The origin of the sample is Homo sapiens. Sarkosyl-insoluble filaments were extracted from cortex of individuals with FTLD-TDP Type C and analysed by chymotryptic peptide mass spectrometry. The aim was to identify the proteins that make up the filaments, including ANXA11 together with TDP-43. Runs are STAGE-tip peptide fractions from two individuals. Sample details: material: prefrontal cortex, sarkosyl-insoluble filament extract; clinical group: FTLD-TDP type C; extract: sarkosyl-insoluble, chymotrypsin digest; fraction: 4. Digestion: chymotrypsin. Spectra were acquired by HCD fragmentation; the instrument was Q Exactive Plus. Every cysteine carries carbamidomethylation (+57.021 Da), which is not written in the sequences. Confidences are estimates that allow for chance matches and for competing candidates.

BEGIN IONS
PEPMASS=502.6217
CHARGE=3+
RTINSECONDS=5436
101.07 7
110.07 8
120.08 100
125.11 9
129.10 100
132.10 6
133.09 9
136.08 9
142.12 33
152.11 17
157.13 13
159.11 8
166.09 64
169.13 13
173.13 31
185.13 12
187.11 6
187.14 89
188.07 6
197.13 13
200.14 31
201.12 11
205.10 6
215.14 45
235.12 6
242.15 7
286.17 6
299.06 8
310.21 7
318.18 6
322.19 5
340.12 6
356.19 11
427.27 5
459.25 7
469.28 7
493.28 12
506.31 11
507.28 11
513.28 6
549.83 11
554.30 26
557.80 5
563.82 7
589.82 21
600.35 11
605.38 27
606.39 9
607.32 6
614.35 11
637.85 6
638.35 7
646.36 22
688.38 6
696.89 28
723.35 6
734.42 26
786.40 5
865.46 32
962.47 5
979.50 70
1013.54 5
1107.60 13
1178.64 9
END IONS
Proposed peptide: LTLAKNMEVRAIF
How sure: 99%
Molecular formula: C68H116N18O18S
Backbone bonds with an ion: 11 of 12
Order taken from the database: R10-A11
Matched peaks:
166.09,y1
506.31,y4
605.38,y5
734.42,y6
865.46,y7
979.50,y8
1107.60,y9
554.30,y9++
1178.64,y10
589.82,y10++
646.36,y11++
696.89,y12++
215.14,b2
614.35,b11++
962.47,y8-NH3
637.85,y11-NH3++
688.38,y12-NH3++
197.13,b2-H2O
310.21,b3-H2O
187.14,a2
157.13,int. LA-CO
185.13,int. LA
200.14,int. AK
286.17,int. TLA
427.27,int. LAKN
120.08,immonium F